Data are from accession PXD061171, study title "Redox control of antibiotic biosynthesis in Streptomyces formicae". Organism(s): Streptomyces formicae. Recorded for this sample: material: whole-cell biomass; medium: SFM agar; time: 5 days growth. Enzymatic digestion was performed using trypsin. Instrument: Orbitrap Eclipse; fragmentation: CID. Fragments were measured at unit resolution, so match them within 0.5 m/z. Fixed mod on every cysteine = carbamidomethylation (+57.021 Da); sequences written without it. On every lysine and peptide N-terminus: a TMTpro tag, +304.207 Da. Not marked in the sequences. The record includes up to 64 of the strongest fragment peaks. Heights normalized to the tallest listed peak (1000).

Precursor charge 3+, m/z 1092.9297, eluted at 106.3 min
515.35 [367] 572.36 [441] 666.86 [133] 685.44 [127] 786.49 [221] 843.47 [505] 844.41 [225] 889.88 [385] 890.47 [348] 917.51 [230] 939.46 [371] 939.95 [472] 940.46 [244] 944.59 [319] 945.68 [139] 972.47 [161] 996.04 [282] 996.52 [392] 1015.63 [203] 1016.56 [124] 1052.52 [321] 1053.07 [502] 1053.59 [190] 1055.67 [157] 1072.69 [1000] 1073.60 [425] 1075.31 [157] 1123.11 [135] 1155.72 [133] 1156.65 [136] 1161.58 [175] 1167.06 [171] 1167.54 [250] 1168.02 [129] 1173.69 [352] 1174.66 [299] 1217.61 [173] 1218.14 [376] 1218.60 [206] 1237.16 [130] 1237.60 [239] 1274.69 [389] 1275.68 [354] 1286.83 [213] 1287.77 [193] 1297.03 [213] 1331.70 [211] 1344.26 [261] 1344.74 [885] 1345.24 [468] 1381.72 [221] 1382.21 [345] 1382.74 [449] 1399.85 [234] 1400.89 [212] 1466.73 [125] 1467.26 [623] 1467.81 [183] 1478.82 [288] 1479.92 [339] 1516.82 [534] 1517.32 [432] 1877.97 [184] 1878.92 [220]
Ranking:
- AQQSVVDELGFGDGAVLITGATGTLGGLVAR - near certain, 99%
Calculated monoisotopic mass: 3275.7686 Da
Matched intensity: 63%
Backbone bonds with an ion: 18 of 30
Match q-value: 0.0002
Protein match: Malonyl CoA-acyl carrier protein transacylase (KY5_7336, A0A291QLK1)
Location: 2857-2887
Organism: Streptomyces formicae
Residues the ladder does not order: A1-V6, D7-E8, G12-A15, G27-L28, V29-R31
Peak assignments:
- y5, 515.35
- y6, 572.36
- y7, 685.44
- y8, 786.49
- y9, 843.47
- y9 M+1, 844.41
- b15++, 889.88
- b6, 917.51
- b16++, 939.95
- y10, 944.59
- y10 M+1, 945.68
- b17++, 996.52
- y11, 1015.63
- y11 M+1, 1016.56
- b18++, 1052.52
- y12-NH3, 1055.67
- y12, 1072.69
- y12 M+1, 1073.60
- y13-H2O, 1155.72
- y13-NH3, 1156.65
- b8, 1161.58
- b21++, 1167.54
- y13, 1173.69
- y13 M+1, 1174.66
- b22++, 1218.14
- b23-H2O++, 1237.16
- b9, 1274.69
- b9 M+1, 1275.68
- y14, 1286.83
- y14 M+1, 1287.77
- b24++, 1297.03
- b10, 1331.70
- b25-H2O++, 1344.26
- b26++, 1382.21
- y15, 1399.85
- y15 M+1, 1400.89
- b28++, 1467.26
- b11, 1478.82
- b16, 1877.97
- b16 M+1, 1878.92